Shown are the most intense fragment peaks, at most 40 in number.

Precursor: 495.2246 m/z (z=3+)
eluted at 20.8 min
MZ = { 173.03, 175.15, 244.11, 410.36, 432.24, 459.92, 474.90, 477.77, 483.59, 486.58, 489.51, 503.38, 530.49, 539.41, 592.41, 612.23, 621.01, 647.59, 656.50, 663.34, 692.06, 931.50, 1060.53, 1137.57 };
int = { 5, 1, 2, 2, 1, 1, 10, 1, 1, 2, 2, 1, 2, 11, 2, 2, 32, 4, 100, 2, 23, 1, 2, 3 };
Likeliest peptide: TAAYEERC(+57.02)AAGER - 99%
Modifications: carbamidomethylation on C8 | Molecular formula: C59H94N20O23S | Calculated monoisotopic mass: 1482.6521 Da | Explained intensity: 91% | Backbone bonds with an ion: 9 of 12 | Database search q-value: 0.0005 | Stretches of unproven order: C8-A9, A10-E12
Annotation:
173.03 → b2+
175.15 → y1+
244.11 → b3+
410.36 → y7++
432.24 → y4+
474.90 → y8++
539.41 → y9++
621.01 → y10++
647.59 → y11-H2O++
656.50 → y11++
663.34 → y6+
692.06 → y12++

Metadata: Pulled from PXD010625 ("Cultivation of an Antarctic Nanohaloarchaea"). The sample: run type: fraction series; organism: Candidatus Nanohaloarchaeum antarcticus with Halorubrum lacusprofundi (enrichment co-culture); material: cells (whole cell protein extract); extract: SDS-PAGE gel slice, in-gel trypsin digest; fraction: gel slice 175-315 kDa. Enzyme used for proteolysis: trypsin. Spectrometer: Orbitrap Fusion Lumos. Expect fragment mass errors of up to 0.5 m/z.